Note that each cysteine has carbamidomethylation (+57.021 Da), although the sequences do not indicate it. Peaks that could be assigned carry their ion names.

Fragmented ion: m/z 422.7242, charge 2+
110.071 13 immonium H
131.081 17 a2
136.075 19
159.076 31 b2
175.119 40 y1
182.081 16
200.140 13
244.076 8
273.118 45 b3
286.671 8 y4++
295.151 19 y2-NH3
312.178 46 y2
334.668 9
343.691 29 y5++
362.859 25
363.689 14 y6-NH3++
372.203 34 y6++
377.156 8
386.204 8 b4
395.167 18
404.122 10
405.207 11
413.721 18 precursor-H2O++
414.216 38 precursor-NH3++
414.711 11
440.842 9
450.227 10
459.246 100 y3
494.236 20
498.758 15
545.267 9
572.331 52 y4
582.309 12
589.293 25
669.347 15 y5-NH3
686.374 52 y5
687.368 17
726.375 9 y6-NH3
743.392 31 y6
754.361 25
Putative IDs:
1. TGNLFHR (0.99)
Error: -1.5 ppm | Bonds covered: 6 of 6 | Order taken from the database: none

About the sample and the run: Sample details: run type: standard. Precursors were fragmented using HCD. Source: synthetic peptides.